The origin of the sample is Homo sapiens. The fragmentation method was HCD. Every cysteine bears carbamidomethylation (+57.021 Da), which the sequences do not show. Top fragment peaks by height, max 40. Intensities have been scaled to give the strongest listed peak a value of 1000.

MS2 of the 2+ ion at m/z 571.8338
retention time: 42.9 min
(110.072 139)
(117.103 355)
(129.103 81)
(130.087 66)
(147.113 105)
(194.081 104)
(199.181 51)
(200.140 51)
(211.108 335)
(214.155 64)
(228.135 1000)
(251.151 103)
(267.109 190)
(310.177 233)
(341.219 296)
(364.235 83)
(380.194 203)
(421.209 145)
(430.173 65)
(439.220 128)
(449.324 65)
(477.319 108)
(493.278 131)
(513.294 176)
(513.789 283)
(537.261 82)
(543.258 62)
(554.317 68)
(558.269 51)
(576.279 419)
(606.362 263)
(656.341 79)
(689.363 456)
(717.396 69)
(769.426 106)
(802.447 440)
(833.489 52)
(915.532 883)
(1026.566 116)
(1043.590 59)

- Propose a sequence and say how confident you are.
  VQLILHEYK, 99%

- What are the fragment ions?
  H immonium at 110.07, y1-H2O at 129.10, y1-NH3 at 130.09, y1 at 147.11, a2 at 200.14, b2-NH3 at 211.11, b2 at 228.14, internal LH at 251.15, internal HE at 267.11, y2 at 310.18, b3 at 341.22, internal ILH at 364.24, internal LHE at 380.19, y3-H2O at 421.21, internal HEY at 430.17, y3 at 439.22, internal LILH at 477.32, internal ILHE at 493.28, y8-H2O++ at 513.29, y8-NH3++ at 513.79, internal LHEY at 543.26, y4-H2O at 558.27, y4 at 576.28, y5 at 689.36, y6 at 802.45, b7 at 833.49, y7 at 915.53, y8-NH3 at 1026.57, y8 at 1043.59

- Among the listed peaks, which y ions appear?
  y1, y2, y3, y4, y5, y6, y7 and y8.

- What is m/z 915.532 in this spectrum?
  m/z 915.532 is due to y7, that is, the last 7 residues (LILHEYK), charge 1+.

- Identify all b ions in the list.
  b2, b3 and b7.

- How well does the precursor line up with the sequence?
  Theory gives m/z 571.8320; the error is then +3.1 ppm.